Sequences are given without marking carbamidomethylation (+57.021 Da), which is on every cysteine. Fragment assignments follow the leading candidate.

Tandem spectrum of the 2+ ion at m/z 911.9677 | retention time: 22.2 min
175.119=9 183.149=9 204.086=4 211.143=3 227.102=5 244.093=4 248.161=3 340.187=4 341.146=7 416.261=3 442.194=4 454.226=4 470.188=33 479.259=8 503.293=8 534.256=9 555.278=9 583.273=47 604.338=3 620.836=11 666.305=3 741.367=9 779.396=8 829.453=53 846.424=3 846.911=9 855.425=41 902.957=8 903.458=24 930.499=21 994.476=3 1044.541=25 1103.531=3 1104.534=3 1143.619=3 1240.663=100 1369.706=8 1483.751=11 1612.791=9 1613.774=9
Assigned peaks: y1 at 175.119, y3 at 416.261, y4 at 503.293, y5 at 604.338, y7 at 829.453, y8 at 930.499, y9 at 1044.541, y10 at 1143.619, y11 at 1240.663, y11^2+ at 620.836, y12 at 1369.706, y13 at 1483.751, y14 at 1612.791, y15^2+ at 855.425, b2 at 211.143, b3 at 340.187, b4 at 454.226, b5 at 583.273, b7 at 779.396, b9 at 994.476, y15-18^2+ at 846.424, y15-17^2+ at 846.911, a2 at 183.149, a5 at 555.278, precursor-18^2+ at 902.957, precursor-17^2+ at 903.458, internal PE at 227.102, internal EN at 244.093, internal PEN at 341.146, internal PENE at 470.188, internal PENEPV at 666.305
Proposed peptide: IPENEPVNTPQTSQIR, 0.99
Molecular formula: C77H127N23O28
Monoisotopic mass: 1821.9221 Da
Bond coverage: 13 of 15
Neutral mass: 1821.921 Da
Order taken from the database: P10-Q11, Q14-I15

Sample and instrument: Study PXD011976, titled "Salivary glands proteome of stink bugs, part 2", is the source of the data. Sample: Nezara viridula. Conditions of this sample: material: salivary glands; sex and stage: mature female; extract: soluble protein extract, trypsin digest. Digestion was done with trypsin. Instrument for these spectra: Q Exactive Plus.